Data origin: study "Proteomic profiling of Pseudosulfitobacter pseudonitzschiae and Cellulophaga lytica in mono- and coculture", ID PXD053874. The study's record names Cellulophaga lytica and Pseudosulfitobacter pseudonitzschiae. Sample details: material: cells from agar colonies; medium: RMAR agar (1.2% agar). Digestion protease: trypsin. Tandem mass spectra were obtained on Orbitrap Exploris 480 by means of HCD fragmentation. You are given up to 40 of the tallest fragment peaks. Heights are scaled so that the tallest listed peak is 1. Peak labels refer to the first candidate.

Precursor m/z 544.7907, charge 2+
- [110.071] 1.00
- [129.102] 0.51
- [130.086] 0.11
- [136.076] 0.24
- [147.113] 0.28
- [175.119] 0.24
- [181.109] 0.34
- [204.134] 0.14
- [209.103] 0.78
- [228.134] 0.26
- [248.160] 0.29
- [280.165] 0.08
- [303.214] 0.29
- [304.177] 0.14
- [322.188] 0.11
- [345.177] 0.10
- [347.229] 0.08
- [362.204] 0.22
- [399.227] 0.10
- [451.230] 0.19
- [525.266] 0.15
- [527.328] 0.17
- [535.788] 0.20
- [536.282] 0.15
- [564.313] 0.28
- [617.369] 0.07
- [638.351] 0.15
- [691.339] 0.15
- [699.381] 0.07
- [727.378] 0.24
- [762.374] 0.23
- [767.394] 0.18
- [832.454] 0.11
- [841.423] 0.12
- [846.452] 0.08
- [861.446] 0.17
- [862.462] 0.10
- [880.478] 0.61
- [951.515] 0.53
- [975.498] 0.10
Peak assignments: {"110.07": "H immonium", "209.10": "b2", "880.48": "y7", "951.52": "y8", "129.10": "y1-H2O", "181.11": "a2", "248.16": "y2", "564.31": "b5", "147.11": "y1", "727.38": "b6", "136.08": "Y immonium", "362.20": "y3", "535.79": "prec-H2O 2+", "451.23": "b4", "767.39": "y6", "536.28": "prec-NH3 2+", "525.27": "y4", "638.35": "y5", "304.18": "b3-H2O", "841.42": "b7", "130.09": "y1-NH3", "322.19": "b3", "862.46": "y7-H2O", "345.18": "y3-NH3", "699.38": "a6"}
Best hit: HALELYNTK
Match confidence: 99%
Error: +0.6 ppm | Intensity explained: 76% | Cleavages seen: 8 of 8 | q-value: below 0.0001 | Protein match: histidine kinase (Celly_2465, F0RI01) | Taxon: Cellulophaga lytica